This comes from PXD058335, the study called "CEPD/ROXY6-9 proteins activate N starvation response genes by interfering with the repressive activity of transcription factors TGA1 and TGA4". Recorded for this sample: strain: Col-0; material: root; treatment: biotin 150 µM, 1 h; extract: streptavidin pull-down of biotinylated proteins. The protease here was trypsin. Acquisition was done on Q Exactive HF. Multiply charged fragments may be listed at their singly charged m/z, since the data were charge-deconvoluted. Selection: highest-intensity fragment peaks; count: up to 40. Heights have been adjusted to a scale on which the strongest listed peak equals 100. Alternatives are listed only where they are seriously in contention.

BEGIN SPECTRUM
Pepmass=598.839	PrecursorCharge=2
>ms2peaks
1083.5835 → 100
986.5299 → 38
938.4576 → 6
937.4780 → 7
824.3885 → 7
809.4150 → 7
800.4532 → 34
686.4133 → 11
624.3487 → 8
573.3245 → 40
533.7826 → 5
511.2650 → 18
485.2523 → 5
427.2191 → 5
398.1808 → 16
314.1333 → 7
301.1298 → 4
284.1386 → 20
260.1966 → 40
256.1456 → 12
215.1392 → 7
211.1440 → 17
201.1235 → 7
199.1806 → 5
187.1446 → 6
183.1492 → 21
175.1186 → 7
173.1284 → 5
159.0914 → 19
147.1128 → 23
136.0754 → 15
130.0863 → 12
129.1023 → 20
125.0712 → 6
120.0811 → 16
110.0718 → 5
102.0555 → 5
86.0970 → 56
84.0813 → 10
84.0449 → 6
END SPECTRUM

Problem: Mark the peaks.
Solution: 147.1128 = y1 | 260.1966 = y2 | 573.3245 = y5 | 686.4133 = y6 | 800.4532 = y7 | 986.5299 = y8 | 1083.5835 = y9 | 211.1440 = b2 | 511.2650 = b4 | 624.3487 = b5 | 937.4780 = b8 | 129.1023 = y1-H2O | 130.0863 = y1-NH3 | 485.2523 = y8-NH3++ | 533.7826 = y9-NH3++ | 183.1492 = a2 | 256.1456 = int PW-CO | 284.1386 = int PW | 301.1298 = int WN | 314.1333 = int PTD | 398.1808 = int PWN | 427.2191 = int LPTD | 84.0813 = imm. K-NH3 | 86.0970 = imm. L/I | 159.0914 = imm. W

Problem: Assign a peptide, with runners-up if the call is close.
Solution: LPWNLPTDLK (confidence 0.99)

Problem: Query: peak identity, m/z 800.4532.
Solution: Ion y7 is the peak at m/z 800.4532: the last 7 residues (NLPTDLK), charge 1+.